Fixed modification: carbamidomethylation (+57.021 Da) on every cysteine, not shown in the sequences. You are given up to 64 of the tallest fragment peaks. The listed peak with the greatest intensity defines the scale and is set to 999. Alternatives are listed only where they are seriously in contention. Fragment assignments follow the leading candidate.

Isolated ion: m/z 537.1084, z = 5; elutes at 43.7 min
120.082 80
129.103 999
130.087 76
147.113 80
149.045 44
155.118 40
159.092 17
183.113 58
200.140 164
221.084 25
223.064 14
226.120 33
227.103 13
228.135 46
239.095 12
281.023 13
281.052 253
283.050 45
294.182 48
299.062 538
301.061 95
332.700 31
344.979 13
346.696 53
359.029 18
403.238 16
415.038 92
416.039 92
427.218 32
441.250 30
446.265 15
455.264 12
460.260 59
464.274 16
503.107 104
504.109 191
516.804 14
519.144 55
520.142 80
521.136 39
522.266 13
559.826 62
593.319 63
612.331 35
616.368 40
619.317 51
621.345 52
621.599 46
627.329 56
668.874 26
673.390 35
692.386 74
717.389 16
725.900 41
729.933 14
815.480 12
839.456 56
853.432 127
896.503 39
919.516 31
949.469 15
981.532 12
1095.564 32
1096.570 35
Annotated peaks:
y1 147.113
y2 294.182
y3 441.250
y4 627.329
y6 853.432
y6^2 427.218
y7 981.532
y8 1095.564
y9^2 612.331
y10^2 668.874
y11^2 725.900
y13^2 839.456
b2 200.140
b8^2 446.265
b10^2 559.826
b11^2 616.368
b12^2 673.390
b13^2 729.933
y1-H2O 129.103
y1-NH3 130.087
y11-NH3^2 717.389
b2-NH3 183.113
int ININ 455.264
int GIRH 464.274
imm(F) 120.082
imm(W) 159.092
y8 iso1 1096.570
Possible peptides:
  AKGIRHEVININLKNKPEWFFK (99%)
Mods: none
Molecular formula: C126H197N35O30
Explained intensity: 48%
Backbone bonds with an ion: 14 of 21
From protein: Glutathione S-transferase omega-1 (GSTO1, P78417)
Position in protein: 44-65
Organism: Homo sapiens
Neutral mass: 2680.506 Da

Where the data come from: Source organism: Homo sapiens. Digestion was done with trypsin. How were the ions fragmented? By HCD.